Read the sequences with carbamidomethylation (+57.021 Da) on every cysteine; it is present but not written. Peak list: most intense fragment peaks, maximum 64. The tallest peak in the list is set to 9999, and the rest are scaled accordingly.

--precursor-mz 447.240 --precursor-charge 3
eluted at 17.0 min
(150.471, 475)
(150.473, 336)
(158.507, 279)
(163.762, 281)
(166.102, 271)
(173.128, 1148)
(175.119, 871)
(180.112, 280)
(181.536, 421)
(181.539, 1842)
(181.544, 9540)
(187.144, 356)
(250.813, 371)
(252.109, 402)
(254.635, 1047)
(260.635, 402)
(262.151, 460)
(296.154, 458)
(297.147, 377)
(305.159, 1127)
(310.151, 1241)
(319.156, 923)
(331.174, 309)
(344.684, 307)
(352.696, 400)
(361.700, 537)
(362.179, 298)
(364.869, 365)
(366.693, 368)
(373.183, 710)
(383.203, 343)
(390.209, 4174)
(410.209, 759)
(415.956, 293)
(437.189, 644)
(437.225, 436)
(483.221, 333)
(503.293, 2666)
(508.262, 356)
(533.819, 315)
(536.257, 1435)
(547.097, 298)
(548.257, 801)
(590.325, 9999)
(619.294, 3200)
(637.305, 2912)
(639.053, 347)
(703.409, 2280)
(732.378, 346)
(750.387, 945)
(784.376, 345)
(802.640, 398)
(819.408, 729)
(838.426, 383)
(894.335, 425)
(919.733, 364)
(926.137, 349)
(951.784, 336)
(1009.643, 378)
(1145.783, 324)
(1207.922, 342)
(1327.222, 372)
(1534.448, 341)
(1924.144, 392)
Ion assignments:
* 175.119 = y1
* 262.151 = y2
* 390.209 = y3
* 503.293 = y4
* 590.325 = y5
* 703.409 = y6
* 437.189 = b5
* 536.257 = b6
* 637.305 = b7
* 319.156 = b7++
* 750.387 = b8
* 373.183 = y3-NH3
* 619.294 = b7-H2O
* 310.151 = b7-H2O++
* 732.378 = b8-H2O
* 366.693 = b8-H2O++
* 819.408 = b9-H2O
* 410.209 = b9-H2O++
* 508.262 = a6
* 252.109 = HN internal
Peptide: AGGHNVTISLQSR, almost certain, 99%
Monoisotopic mass: 1338.7004 Da
Bond coverage: 8 of 12
Protein match: 26S proteasome non-ATPase regulatory subunit 1 (PSMD1, Q99460)
Protein's organism: Homo sapiens

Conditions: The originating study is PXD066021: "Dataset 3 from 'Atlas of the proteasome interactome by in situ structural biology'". Sample organism: Homo sapiens. Sample conditions: strain: HCT116; material: cells; genotype: RPN11 biotin-TEV tagged knock-in; treatment: in situ SDA UV crosslinking. Proteins were digested with trypsin. Instrument: Orbitrap Eclipse.